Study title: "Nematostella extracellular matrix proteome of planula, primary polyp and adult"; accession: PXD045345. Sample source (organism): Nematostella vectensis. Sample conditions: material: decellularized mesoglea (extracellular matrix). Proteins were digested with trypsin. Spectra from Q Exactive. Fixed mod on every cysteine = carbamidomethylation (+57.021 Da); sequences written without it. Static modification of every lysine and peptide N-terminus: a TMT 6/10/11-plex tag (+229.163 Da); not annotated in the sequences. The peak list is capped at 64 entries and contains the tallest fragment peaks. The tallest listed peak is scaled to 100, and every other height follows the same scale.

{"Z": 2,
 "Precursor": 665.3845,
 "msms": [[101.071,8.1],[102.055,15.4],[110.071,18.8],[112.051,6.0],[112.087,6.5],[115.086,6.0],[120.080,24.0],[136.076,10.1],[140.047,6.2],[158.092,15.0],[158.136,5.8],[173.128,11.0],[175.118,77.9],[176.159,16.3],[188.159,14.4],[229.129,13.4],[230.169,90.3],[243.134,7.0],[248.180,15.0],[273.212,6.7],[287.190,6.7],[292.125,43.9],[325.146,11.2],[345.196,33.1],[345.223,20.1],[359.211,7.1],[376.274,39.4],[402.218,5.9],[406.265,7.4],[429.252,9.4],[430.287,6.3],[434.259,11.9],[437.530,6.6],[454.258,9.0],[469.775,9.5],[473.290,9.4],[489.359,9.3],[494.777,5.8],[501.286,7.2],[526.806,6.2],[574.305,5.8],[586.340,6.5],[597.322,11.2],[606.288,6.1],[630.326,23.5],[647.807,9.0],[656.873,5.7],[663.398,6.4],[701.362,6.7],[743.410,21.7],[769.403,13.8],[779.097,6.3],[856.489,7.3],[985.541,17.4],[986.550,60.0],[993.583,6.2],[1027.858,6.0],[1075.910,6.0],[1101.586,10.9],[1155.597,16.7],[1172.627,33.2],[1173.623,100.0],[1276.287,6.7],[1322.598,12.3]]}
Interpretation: DGVELLEVAR (99%)
Calculated mass: 1328.7503 Da
Mass error: +3.1 ppm
Bonds covered: 8 of 9
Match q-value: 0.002
Source protein: Peptidylglycine monooxygenase (NEMVEDRAFT_v1g89064, A7RPU2)
Position in protein: 194-203
Protein's organism: Nematostella vectensis
Neutral mass: 1328.754 Da
Order not fixed by the main ion series: V8-A9
Peak annotations: 230.169 cleaved tag; 175.118 y1; 345.196 b1; 630.326 b4; 743.410 b5; 345.223 y3; 985.541 b7; 102.055 immonium E; 158.092 y1-NH3; 229.129 y2-NH3; 473.290 a3; 856.489 b6; 501.286 b3; 112.087 immonium R-NH3; 402.218 b2